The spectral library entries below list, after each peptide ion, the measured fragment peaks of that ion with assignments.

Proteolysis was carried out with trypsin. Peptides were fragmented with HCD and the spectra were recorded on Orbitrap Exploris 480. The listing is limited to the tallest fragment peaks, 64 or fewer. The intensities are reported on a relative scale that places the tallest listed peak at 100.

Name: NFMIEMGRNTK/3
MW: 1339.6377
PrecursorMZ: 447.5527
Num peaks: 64
120.08 79 imm F
129.10 24 y1-18
130.07 15
130.09 13 y1-17
145.10 27
147.11 17 y1
156.08 20
172.12 20
173.09 13 y3-17^2
173.13 26
175.09 22
181.12 9
195.11 8
200.07 6
201.12 35
203.12 16
215.14 17 int IE-28
217.10 23
217.14 82 int MI-28
229.12 16
234.12 82 a2
241.10 13
243.13 17 int IE
243.64 8
245.09 10 b2-17
245.13 12 int MI
251.12 9
262.12 14 b2
275.12 8
283.11 9
284.17 9
289.10 14
292.17 6
331.11 11
338.17 13
341.22 29
353.69 23 y6^2
359.10 20
389.22 21
409.20 35 y7-18^2
412.87 13
418.21 33 y7^2
436.20 27
474.75 67 y8^2
540.27 27 y9^2
552.32 18
555.32 15
558.30 7 y5-17
575.33 28 y5
665.40 9
689.34 10 y6-17
706.37 64 y6
707.31 8
707.38 14
781.44 9
817.40 17 y7-18
818.38 13 y7-17
820.41 7
835.41 100 y7
845.39 9
948.49 22 y8
958.48 10
967.50 10
1012.58 9
Match probability: 0.99

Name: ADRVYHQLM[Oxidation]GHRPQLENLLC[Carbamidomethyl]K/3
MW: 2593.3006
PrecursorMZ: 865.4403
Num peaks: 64
129.10 12 y1-18
130.09 9 y1-17
133.04 10 imm C(cam)
147.11 15 y1
272.11 3
274.12 3
289.13 7 y2-18
290.12 4 y2-17
307.14 47 y2
343.17 2 b3
420.23 9 y3
435.71 4 b7^2
492.26 2 b8^2
647.35 3 y5
649.99 4
666.67 10
678.67 2
682.33 3
688.01 22
695.37 4 y11-18^2
704.37 4 y11^2
704.70 8
708.87 3
716.37 5
725.70 11
740.86 4 b12^2
782.09 3
782.42 6
803.42 4 y19^3
803.75 7 y19^3 13C
814.10 2
820.75 2
838.11 2
838.43 8
844.11 55 precursor-64^3
844.44 100 precursor-64^3 13C
859.44 4 precursor-18^3
859.77 8 precursor-17^3
942.48 3
942.99 4
955.51 2
974.48 5 b16^2
974.98 7 b16^2 13C
990.99 2
999.50 13
1023.00 3 b17-17^2
1031.51 15 b17^2
1033.54 2
1042.05 10
1056.05 10
1074.05 9
1079.53 3 b18-17^2
1088.05 14 b18^2
1098.59 12
1112.59 18
1130.59 11
1136.09 2 b19-17^2
1144.59 21 b19^2
1179.10 6
1179.60 11
1192.60 2
1201.61 3
1211.11 2
1233.62 2
Match probability: 0.99

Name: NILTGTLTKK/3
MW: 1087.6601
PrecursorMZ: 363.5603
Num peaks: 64
129.10 43 y1-18
129.11 4
130.09 11 y1-17
131.08 7 int TG-28
141.10 19
142.12 10
147.11 13 y1
152.11 5
155.12 27
159.08 13 int TG
166.09 5
169.13 6
180.83 3
183.11 24
187.14 31 int LT-28
188.63 6 y3^2
199.18 10 int IL-28
200.14 100 a2
212.14 4 int TK-18
215.14 16 int LT
227.18 5 int IL
228.13 16 b2
230.15 23 int TK
242.11 4 int TGT-18
245.17 4 y4^2
254.15 5
257.20 4 y2-18
260.12 6 int TGT
269.65 6
275.21 18 y2
279.17 11
282.18 4
286.69 6 y5-18^2
295.70 4 y5^2
307.17 11
315.20 5 y6-18^2
315.70 5
322.87 5
324.21 14 y6^2
328.87 6
346.21 5
352.21 9
355.20 6
356.72 4
358.24 5 y3-18
365.73 16 y7-18^2
373.21 6 int LTGT
374.73 42 y7^2
376.25 30 y3
379.72 3
431.27 8 y8^2
456.25 3
465.23 3
489.34 19 y4
548.27 4
590.39 14 y5
620.36 3
629.40 13 y6-18
647.41 49 y6
730.45 5 y7-18
748.46 50 y7
758.44 10
797.02 4
871.52 7
Match probability: 0.99

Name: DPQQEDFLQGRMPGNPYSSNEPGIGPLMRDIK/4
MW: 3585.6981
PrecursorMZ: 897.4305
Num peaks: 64
129.10 11 y1-18
130.09 9 y1-17
147.11 15 y1
155.08 15 int PG
185.09 39 a2
195.08 10 b2-18
213.09 16 b2
226.12 13 int PQ
233.13 11
240.10 9
240.17 8
260.20 43 y2
269.12 10 int PGN
306.11 9
323.14 12 b3-18
341.15 22 b3
348.16 7 int PYS
358.17 12
436.76 8 y7^2
465.26 15 y8^2
469.20 14 b4
484.17 8
598.25 14 b5
598.84 79 y11^2
613.29 8
654.36 7 y12-18^2
678.27 12 int PYSSNE
713.27 7 b6
807.42 9 y15^2
829.42 9 y23^3
840.16 8
848.88 8 b15-17^2
857.38 14 b15^2
857.89 21 b15^2 13C
860.34 7 b7
868.93 12
872.10 12 y24^3
872.42 7
872.51 25
873.51 11
889.43 10
909.80 8 y25^3
929.52 68 y8
937.48 34 y17^2
946.40 7
958.82 7 y26^3
959.15 19 y26^3 13C
973.42 15 b8
997.16 12 y27^3
1040.17 14 y28^3
1071.53 11 y20^2
1071.85 7
1077.19 13
1082.86 13 y29^3
1099.63 19 y10
1116.53 8
1119.87 13
1196.68 100 y11
1245.57 8
1290.56 9
1418.63 8
1445.65 7 b12
1526.80 9 y14
1613.83 14 y15
Match probability: 0.99